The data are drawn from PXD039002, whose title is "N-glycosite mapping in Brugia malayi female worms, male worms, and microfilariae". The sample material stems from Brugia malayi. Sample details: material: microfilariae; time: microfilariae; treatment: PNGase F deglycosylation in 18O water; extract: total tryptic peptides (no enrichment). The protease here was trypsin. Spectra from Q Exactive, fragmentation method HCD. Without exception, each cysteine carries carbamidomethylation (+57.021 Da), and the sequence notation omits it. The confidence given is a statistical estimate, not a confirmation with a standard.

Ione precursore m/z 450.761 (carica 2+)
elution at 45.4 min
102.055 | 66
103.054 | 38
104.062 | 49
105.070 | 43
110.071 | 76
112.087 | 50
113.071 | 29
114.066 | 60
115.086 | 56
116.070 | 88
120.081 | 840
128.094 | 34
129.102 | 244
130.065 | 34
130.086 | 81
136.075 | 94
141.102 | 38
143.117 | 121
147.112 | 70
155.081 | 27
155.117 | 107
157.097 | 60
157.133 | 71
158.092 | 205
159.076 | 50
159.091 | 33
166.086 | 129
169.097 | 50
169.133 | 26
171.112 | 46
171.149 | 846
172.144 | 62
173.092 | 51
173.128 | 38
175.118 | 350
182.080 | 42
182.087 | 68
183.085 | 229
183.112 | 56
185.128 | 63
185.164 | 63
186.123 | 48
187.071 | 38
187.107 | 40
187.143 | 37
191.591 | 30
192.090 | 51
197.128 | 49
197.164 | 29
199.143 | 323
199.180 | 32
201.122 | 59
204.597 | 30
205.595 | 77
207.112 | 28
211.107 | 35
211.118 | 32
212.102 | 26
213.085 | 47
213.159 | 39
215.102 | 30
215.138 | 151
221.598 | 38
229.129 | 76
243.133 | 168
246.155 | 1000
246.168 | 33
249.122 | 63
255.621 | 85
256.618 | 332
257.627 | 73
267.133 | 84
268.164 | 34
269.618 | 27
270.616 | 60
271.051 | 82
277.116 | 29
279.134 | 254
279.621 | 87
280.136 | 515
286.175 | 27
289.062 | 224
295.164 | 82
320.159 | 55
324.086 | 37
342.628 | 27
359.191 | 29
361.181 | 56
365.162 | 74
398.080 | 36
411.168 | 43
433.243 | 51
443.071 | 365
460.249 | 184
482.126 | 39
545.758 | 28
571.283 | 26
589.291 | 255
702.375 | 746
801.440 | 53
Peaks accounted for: imm E 102.055 | imm R-NH3 112.087 | y1-NH3 158.092 | a2 171.149 | y1 175.118 | b2 199.143 | y2-NH3 229.129 | y2 246.155 | y3 361.181 | y4 460.249 | y5-H2O 571.283 | y5 589.291 | y6 702.375 | y7 801.440
Call: VVLEVDAR
Est. probability: 0.99
Calculated mass: 899.5076 Da | Intensity explained: 37% | Cleavages seen: 7 of 7 | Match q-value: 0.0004 | Protein match: Ras-related protein Rab-35 (bma-rab-35, A0A0K0JNU4) | Stretches of unproven order: none